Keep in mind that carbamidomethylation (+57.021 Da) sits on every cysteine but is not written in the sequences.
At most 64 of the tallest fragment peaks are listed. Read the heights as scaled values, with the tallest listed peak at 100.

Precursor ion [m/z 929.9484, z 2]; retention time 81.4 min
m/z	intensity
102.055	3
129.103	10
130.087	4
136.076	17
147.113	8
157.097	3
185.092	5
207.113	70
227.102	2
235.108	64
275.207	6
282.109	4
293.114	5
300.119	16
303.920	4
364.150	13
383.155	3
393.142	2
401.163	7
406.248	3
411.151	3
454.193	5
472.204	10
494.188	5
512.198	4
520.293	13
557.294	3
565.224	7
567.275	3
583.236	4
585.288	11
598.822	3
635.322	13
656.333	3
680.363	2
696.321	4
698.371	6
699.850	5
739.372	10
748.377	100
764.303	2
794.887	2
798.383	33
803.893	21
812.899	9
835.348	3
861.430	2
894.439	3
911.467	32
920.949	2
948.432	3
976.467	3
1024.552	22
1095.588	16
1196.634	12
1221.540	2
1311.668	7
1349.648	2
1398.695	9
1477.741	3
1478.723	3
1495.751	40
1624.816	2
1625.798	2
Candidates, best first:
- AYEPSDTALLYDNMKK (confidence 99%)
PTMs: none | Molecular formula: C82H127N19O28S | Mass error: +0.2 ppm | Bond coverage: 15 of 15 | Protein match: Anterior gradient protein 2 homolog (Agr2, O88312) | Residues: 151-166 | Precursor neutral mass: 1857.882 Da | Termini: one end was not made by the enzyme | Order not fixed by the main ion series: none
Assignments: y1 (147.113), y2 (275.207), y3 (406.248), y4 (520.293), y5 (635.322), y6 (798.383), y7 (911.467), y8 (1024.552), y9 (1095.588), y10 (1196.634), y10++ (598.822), y11 (1311.668), y11++ (656.333), y12 (1398.695), y12++ (699.850), y13 (1495.751), y13++ (748.377), y14++ (812.899), y15++ (894.439), b2 (235.108), b3 (364.150), b8 (835.348), b9 (948.432), y1-H2O (129.103), y1-NH3 (130.087), y13-H2O (1477.741), y13-NH3 (1478.723), y13-H2O++ (739.372), y14-H2O++ (803.893), a2 (207.113), p-H2O++ (920.949), int. PS-CO (157.097), int. PS (185.092), int. EP (227.102), int. PSD-H2O (282.109), int. YE (293.114), int. PSD (300.119), int. YDN (393.142), int. PSDTA (472.204), int. PSDTAL (585.288), imm. E (102.055), imm. Y (136.076)

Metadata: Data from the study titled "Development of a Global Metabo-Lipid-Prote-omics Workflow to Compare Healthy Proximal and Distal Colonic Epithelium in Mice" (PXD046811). This one is from Mus musculus. Conditions of this sample: genotype: wild type; health: healthy. Protein cleavage by trypsin. Peptides were fragmented with HCD and the spectra were recorded on Q Exactive HF-X.